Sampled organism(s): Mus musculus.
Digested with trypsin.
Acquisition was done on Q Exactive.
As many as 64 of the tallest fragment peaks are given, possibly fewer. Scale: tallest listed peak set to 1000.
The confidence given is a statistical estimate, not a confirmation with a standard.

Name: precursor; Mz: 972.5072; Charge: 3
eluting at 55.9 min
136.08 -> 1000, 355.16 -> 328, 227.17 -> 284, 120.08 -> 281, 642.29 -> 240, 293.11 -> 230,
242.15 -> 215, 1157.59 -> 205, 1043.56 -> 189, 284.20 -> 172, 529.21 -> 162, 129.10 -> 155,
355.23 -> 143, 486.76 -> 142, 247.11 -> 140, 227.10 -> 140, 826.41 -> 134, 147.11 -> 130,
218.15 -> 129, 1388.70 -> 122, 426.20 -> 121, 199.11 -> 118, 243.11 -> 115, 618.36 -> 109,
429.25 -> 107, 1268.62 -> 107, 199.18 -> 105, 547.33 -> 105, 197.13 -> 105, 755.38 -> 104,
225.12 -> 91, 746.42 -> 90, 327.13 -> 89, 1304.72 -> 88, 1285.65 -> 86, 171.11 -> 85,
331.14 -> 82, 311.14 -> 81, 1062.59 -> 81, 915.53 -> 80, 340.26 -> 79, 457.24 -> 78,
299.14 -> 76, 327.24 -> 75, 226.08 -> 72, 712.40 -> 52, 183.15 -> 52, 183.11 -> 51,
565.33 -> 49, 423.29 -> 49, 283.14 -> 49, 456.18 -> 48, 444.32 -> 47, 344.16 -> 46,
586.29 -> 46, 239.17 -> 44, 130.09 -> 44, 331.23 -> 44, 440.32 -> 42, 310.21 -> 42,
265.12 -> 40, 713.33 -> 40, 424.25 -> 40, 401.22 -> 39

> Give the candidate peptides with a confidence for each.
1. LGLALNFSVFYYEIQNAPEQACLLAK (99%)

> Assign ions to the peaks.
imm(F) at 120.08, y1-H2O at 129.10, y1-NH3 at 130.09, imm(Y) at 136.08, y1 at 147.11, b2 at 171.11, PE-CO internal at 199.11, LL-CO internal at 199.18, y2 at 218.15, PE internal at 227.10, LL internal at 227.17, IQ internal at 242.15, QN internal at 243.11, YE-CO internal at 265.12, FY-CO internal at 283.14, b3 at 284.20, YE internal at 293.11, YY-CO internal at 299.14, FY internal at 311.14, YY internal at 327.13, a4 at 327.24, y3 at 331.23, PEQ internal at 355.16, b4 at 355.23, ACLL internal at 401.22, APEQ internal at 426.20, y4 at 444.32, YYE internal at 456.18, y9^2 at 486.76, PEQAC internal at 529.21, y5 at 547.33, b6-NH3 at 565.33, y6 at 618.36, PEQACL internal at 642.29, b7-NH3 at 712.40, y7 at 746.42, b9 at 915.53, y10 at 1043.56, b10 at 1062.59, y11 at 1157.59, y12-NH3 at 1268.62, y12 at 1285.65

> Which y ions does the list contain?
y1, y2, y3, y4, y5, y6, y7, y9, y10, y11 and y12.